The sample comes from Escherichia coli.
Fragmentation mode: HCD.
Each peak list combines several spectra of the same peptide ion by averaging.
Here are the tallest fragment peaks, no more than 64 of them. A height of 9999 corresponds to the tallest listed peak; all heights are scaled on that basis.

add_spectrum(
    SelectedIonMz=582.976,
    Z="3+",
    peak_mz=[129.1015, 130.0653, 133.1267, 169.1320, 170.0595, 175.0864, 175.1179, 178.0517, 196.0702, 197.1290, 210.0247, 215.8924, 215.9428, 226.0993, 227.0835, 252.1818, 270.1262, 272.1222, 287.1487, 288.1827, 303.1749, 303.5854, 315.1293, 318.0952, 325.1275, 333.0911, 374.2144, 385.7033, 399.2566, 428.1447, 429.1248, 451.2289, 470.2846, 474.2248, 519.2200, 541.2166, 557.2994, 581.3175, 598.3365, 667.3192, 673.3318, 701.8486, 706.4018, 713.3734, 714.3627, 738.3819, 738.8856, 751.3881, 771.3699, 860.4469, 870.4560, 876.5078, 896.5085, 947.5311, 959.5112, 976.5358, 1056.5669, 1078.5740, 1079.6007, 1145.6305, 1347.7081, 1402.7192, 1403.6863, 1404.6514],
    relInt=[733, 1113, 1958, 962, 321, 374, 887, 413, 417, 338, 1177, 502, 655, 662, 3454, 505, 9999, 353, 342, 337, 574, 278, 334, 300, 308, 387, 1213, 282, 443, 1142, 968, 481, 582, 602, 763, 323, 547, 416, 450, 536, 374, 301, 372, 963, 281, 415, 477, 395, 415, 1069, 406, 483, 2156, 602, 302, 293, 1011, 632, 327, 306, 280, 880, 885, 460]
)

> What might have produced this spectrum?
QSDDLK[Label:2H(4)]PVFDQAFTK[Label:2H(4)]
Certainty: secure
Other contenders: nothing close

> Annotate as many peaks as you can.
y2: 252.18
y3: 399.26
y4: 470.28
y5: 598.34
y6: 713.37
y7: 860.45
y8: 959.51
y9: 1056.57
y1-H2O: 133.13
y5-NH3: 581.32
b4-H2O: 428.14
b4-NH3: 429.12
b5-H2O: 541.22
b6-H2O: 673.33
b7-NH3: 771.37
b7-H2O 2+: 385.70
b8-NH3: 870.46

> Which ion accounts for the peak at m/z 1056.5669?
mz=1056.5669; ion=y9; description=the last 9 residues (PVFDQAFTK), charge 1+

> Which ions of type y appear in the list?
y2, y3, y4, y5, y6, y7, y8 and y9.

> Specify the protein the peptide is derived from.
Uncharacterized protein YiaF (yiaF, P0ADK0), residues 141 to 155.